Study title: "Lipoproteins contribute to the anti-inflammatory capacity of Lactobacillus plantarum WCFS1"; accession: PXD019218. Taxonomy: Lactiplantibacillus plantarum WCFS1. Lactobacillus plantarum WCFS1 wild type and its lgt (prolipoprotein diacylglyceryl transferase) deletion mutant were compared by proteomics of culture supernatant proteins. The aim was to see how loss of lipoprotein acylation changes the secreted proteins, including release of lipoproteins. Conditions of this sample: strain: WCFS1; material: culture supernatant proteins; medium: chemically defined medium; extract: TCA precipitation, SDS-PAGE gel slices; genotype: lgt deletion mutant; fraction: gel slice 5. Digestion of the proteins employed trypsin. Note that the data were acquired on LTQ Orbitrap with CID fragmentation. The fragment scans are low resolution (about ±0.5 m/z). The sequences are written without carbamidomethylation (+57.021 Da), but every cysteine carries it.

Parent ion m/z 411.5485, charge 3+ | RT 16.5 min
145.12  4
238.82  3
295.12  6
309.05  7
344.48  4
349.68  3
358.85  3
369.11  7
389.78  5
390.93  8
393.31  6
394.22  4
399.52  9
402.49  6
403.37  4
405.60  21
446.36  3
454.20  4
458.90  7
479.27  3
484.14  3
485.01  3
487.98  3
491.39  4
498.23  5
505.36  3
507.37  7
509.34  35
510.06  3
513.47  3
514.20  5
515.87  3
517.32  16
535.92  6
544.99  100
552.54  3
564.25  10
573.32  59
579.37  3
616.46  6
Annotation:
  145.12 b2
  405.60 precursor-H2O+++
  446.36 y4
  454.20 b5
  509.34 y9++
  517.32 y5
  544.99 y10++
  564.25 y11-H2O++
  573.32 y11++
  616.46 y6
Potential peptides:
#1 SGATHYVAKLEG [high]
Modifications: none
Calculated monoisotopic mass: 1231.6197 Da
Precursor mass error: +3.2 ppm
Protein match: Cell wall hydrolase/muramidase (acm2, F9URD9)
Residues: 774-785
Taxon: Lactiplantibacillus plantarum
Order not shown by the fragments: T4-H5, K9-G12